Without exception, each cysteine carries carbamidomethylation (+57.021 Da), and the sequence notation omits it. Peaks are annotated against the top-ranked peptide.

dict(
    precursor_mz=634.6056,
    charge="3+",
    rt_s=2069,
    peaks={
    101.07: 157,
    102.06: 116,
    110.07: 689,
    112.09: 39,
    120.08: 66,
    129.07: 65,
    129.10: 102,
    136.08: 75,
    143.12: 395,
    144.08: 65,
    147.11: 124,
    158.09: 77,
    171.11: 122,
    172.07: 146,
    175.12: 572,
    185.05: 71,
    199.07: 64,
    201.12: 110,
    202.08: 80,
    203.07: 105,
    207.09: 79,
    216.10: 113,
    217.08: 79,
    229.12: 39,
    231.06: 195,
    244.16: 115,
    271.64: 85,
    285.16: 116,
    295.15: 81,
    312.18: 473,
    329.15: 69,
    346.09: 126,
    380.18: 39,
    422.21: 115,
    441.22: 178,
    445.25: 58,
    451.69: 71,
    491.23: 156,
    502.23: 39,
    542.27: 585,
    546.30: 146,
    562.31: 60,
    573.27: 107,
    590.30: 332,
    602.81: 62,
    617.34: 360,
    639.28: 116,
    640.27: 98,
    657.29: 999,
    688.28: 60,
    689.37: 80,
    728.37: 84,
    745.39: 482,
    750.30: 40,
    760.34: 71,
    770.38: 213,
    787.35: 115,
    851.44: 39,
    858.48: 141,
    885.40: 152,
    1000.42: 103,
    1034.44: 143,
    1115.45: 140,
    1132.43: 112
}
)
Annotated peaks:
175.12	y1 +R
312.18	y2 +H
441.22	y3 +E
542.27	y4 +T
271.64	y4²⁺
657.29	y5 +D
329.15	y5²⁺
770.38	y6 +L
885.40	y7 +D
172.07	b2 +NG
285.16	b3 +L
422.21	b4 +H
688.28	b6 +S(ph)V
787.35	b7 +V
451.69	b8²⁺ +D
1132.43	b10 +DD
158.09	y1-NH3
295.15	y2-NH3
639.28	y5-H2O
640.27	y5-NH3
760.34	y13-H3PO4²⁺
491.23	b5-H3PO4
590.30	b6-H3PO4
689.37	b7-H3PO4
1034.44	b10-H3PO4
144.08	a2
143.12	internal GL-CO
171.11	internal GL
199.07	internal DT-H2O
201.12	internal DL-CO
203.07	internal DD-CO
217.08	internal DT
229.12	internal DL
231.06	internal DD
346.09	internal DDD
102.06	E immonium
110.07	H immonium
112.09	R-NH3 immonium
Assignment: NGLHS(ph)VVDDDLDTEHR
P(correct): 0.99
Close rivals: none found
Precursor mass error: -0.1 ppm; Share of listed intensity explained: 71%; Cleavages seen: 13 of 15; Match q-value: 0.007; Order not shown by the fragments: N1-G2, S5-V6

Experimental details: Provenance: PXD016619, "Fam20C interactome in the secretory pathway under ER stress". The sample was obtained from Homo sapiens. The peptides come from proteins digested with trypsin. MS instrument: Q Exactive | fragmentation: HCD.